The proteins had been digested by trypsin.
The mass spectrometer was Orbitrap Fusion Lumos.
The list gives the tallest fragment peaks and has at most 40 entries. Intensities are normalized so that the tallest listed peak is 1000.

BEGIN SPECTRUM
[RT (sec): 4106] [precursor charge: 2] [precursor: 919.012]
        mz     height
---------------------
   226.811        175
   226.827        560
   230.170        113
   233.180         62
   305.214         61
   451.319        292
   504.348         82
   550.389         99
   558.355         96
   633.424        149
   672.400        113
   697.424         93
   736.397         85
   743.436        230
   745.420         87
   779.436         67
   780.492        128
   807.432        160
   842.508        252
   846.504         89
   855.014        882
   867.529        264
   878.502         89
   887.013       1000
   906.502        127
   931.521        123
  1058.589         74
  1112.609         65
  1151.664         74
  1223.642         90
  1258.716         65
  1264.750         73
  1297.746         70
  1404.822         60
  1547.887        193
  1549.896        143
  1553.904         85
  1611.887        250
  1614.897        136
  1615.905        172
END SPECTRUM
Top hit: [TMTpro]-GM[Oxidation]INAVSFM[Oxidation]VK[TMTpro]
Conf.: very likely, 90%
Modified residues: a TMTpro tag on the N-terminus, oxidation on M2, oxidation on M9 and a TMTpro tag on K11
Formula: C69[13C]14H139N15[15N]4O22S2
Intensity explained: 51%
Cleavages seen: 6 of 10
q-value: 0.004
What each peak is: 305.214 -> cleaved tag, 451.319 -> y(1), 550.389 -> y(2), 558.355 -> b(3)-CH4SO, 633.424 -> y(3)-CH4SO, 672.400 -> b(4)-CH4SO, 697.424 -> y(3), 736.397 -> b(4), 743.436 -> b(5)-CH4SO, 779.436 -> a(5), 780.492 -> y(4)-CH4SO, 807.432 -> b(5), 842.508 -> b(6)-CH4SO, 867.529 -> y(5)-CH4SO, 878.502 -> a(6), 887.013 -> precursor-CH4SO++, 906.502 -> b(6), 931.521 -> y(5), 1223.642 -> b(9)-CH4SO, 1264.750 -> y(9)-CH4SO